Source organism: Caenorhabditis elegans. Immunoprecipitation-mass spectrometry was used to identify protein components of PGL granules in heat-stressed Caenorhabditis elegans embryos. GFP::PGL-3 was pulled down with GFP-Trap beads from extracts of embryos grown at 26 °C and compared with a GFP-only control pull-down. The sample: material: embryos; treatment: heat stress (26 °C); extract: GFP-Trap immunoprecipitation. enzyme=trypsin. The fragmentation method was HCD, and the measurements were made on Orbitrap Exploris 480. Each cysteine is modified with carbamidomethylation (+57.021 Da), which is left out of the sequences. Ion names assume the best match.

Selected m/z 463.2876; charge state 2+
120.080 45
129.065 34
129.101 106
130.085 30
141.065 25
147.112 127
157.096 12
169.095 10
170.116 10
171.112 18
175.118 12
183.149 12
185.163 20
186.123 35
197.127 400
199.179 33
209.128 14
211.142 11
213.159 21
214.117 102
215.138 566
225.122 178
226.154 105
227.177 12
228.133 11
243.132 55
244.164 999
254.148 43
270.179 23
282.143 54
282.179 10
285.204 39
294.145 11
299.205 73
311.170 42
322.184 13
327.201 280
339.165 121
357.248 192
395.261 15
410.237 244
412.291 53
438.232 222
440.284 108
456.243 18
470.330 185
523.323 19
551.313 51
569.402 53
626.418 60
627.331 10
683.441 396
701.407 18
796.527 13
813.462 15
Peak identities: 129.101 -> y1-H2O+ | 130.085 -> y1-NH3+ | 147.112 -> y1+ | 157.096 -> internal-GV | 171.112 -> internal-LG | 183.149 -> internal-IP-CO | 185.163 -> internal-VI-CO | 211.142 -> internal-IP | 213.159 -> internal-VI | 214.117 -> internal-GGV | 215.138 -> a2+ | 225.122 -> b2-H2O+ | 226.154 -> y2-H2O+ | 228.133 -> internal-LGG | 243.132 -> b2+ | 244.164 -> y2+ | 270.179 -> internal-GVI | 282.143 -> b3-H2O+ | 285.204 -> y5++ | 327.201 -> internal-LGGV | 339.165 -> b4-H2O+ | 357.248 -> y3+ | 438.232 -> b5-H2O+ | 456.243 -> b5+ | 470.330 -> y4+ | 551.313 -> b6-H2O+ | 569.402 -> y5+ | 626.418 -> y6+ | 683.441 -> y7+ | 796.527 -> y8+
Proposed peptide: ELGGVIIPK
Confidence: near certain, 99%
Elemental formula: C43H76N10O12; Calculated mass: 924.5644 Da; Bonds covered: 8 of 8; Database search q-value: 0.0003; Protein match: Probable endochitinase (cht-1, Q11174); Position in protein: 422-430; Observed mass: 924.561 Da; Order not shown by the fragments: none